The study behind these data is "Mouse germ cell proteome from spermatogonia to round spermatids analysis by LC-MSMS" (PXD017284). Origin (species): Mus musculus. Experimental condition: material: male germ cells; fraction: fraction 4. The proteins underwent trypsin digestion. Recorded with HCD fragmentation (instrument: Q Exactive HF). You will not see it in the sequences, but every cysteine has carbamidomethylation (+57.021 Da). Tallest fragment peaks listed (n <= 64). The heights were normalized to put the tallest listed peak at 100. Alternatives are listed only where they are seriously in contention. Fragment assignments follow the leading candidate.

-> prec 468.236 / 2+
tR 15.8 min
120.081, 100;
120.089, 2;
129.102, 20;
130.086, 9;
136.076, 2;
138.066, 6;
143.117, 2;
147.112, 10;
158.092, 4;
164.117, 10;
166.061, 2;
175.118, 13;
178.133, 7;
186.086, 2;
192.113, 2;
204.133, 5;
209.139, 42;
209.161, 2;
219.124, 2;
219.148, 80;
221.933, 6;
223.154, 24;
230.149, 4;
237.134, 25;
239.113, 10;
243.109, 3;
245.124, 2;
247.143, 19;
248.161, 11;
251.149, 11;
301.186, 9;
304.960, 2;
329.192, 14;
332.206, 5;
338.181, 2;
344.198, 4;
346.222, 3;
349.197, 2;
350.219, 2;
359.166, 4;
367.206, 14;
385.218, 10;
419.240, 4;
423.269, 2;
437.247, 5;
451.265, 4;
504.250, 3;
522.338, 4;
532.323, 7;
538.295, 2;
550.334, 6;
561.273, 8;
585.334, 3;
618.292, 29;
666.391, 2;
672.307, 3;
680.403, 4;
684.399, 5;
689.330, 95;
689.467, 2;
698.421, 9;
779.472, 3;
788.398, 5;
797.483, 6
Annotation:
175.118,y1 +R
504.250,y5
561.273,y6 +G
618.292,y7 +G
689.330,y8 +A
788.398,y9 +V
247.143,b2 +FV
158.092,y1-NH3
245.124,y2-NH3
359.166,y3-NH3
672.307,y8-NH3
219.148,a2
186.086,AN internal
243.109,GAN internal
120.081,imm. F
What it could be:
1. FVAGGGANSR | near certain, 99%
Mods: none
Formula: C39H62N14O13
Bond coverage: 6 of 9
Source protein: GTP-binding protein 10 (Gtpbp10, Q8K013)
Organism: Mus musculus
Neutral mass: 934.457 Da
Order not shown by the fragments: G6-S9
Likely interfering peptide: HIISVHTK/2 at m/z 467.77, with y1 147.112, y2 248.161, b2 251.149, y3 385.218, b4 451.265, b5 550.334, y6 684.399, y7 797.483